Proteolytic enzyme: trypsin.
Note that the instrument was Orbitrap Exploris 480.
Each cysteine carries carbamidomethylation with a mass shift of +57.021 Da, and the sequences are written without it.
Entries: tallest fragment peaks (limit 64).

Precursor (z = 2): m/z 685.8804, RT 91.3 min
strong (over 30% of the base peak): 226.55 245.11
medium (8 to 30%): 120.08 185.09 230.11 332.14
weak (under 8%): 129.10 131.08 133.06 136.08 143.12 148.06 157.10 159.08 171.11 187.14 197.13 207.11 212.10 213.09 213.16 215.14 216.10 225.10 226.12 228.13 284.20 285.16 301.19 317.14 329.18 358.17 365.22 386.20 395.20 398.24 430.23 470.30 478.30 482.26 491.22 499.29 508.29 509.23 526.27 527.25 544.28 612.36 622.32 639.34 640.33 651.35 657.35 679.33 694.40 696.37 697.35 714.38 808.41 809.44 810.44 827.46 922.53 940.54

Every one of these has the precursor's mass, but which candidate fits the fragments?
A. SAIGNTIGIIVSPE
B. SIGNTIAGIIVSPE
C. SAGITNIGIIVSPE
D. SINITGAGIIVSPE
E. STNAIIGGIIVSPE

(C)

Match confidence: 0.99
Annotated peaks:
- y1, 148.06
- y2, 245.11
- y3, 332.14
- b2, 159.08
- b3, 216.10
- b4, 329.18
- b5, 430.23
- b6, 544.28
- b7, 657.35
- b8, 714.38
- b9, 827.46
- b10, 940.54
- b6-H2O, 526.27
- b6-NH3, 527.25
- b7-H2O, 639.34
- b7-NH3, 640.33
- b8-H2O, 696.37
- b8-NH3, 697.35
- b9-H2O, 809.44
- b9-NH3, 810.44
- b10-H2O, 922.53
- a2, 131.08
- a4, 301.19
- int. GI-CO, 143.12
- int. SP-CO, 157.10
- int. GI, 171.11
- int. SP, 185.09
- int. IT-CO, 187.14
- int. IT-H2O, 197.13
- int. IV, 213.16
- int. IT, 215.14
- int. NI, 228.13
- int. IGI, 284.20
- int. NIG, 285.16
- int. GITN, 386.20
- int. NIGI, 398.24